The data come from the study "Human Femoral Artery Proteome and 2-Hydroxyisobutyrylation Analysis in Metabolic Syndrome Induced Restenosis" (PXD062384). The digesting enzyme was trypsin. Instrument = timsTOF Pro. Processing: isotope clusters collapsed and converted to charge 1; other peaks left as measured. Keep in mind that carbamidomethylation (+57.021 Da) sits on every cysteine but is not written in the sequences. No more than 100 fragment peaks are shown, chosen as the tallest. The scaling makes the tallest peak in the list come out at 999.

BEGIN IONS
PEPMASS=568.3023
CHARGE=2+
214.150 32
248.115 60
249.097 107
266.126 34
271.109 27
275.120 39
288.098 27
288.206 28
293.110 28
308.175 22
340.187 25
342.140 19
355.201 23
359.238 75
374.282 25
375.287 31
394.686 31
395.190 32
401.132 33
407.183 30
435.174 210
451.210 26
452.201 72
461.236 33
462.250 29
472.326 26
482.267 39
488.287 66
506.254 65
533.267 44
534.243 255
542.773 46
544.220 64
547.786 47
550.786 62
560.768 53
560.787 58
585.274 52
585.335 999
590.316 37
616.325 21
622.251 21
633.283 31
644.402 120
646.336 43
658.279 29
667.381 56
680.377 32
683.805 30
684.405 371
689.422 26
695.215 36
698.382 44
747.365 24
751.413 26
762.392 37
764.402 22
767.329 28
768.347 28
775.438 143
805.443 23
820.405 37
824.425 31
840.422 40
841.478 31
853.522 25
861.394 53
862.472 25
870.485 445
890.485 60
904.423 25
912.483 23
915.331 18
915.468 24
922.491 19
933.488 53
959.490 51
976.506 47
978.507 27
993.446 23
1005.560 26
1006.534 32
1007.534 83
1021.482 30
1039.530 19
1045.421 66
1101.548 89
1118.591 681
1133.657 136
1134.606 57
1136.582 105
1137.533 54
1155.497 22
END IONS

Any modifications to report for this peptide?
No modification to report.

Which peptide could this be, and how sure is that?
QHWVPELAR, 99%

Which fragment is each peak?
248.12: b2-H2O, 249.10: b2-NH3, 266.13: b2, 340.19: int. PEL, 359.24: y3, 435.17: b3-NH3, 452.20: b3, 488.29: y4, 533.27: b4-H2O, 534.24: b4-NH3, 585.34: y5, 667.38: y6-NH3, 684.41: y6, 870.49: y7, 1007.53: y8

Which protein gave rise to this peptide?
Lactadherin (MFGE8, Q08431), residues 99 to 107.

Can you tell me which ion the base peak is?
m/z 585.335 corresponds to y5, i.e. the last 5 residues (PELAR), charge 1+.